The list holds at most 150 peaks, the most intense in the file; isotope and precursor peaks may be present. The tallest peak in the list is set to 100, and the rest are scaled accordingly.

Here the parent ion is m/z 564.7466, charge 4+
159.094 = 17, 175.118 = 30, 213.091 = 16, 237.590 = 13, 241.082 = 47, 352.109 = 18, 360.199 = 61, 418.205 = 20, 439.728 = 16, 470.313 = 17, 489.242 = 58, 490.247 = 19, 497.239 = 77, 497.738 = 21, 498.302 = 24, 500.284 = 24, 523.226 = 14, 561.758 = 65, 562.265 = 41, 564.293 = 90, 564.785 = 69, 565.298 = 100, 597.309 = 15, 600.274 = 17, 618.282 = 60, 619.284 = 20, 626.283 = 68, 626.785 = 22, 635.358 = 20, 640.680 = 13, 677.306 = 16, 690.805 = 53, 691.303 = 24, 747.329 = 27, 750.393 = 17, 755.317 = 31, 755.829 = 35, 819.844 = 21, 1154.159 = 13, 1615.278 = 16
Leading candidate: RDLIHDQDEEEEEEEGQR
Conf.: 99%
Backbone bonds with an ion: 13 of 17 | Protein's organism: Mus musculus | Precursor neutral mass: 2254.957 Da | Order taken from the database: R1-I4, G16-Q17
Fragment ions: 497.239 is b8^2+, 626.283 is b10^2+, 561.758 is b9^2+, 360.199 is y3, 618.282 is y5, 489.242 is y4, 690.805 is b11^2+, 755.317 is b12^2+, 175.118 is y1, 747.329 is y6, 498.302 is b4, 691.303 is b11^2+ 13C, 626.785 is b10^2+ 13C, 819.844 is b13^2+, 497.738 is b8^2+ 13C, 635.358 is b5, 619.284 is y5 13C, 490.247 is y4 13C, 750.393 is b6, 600.274 is y5-18, 439.728 is b7^2+

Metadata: The biological source of the sample is Mus musculus. The protease used was trypsin. Spectra were recorded on Orbitrap Exploris 480 using HCD fragmentation.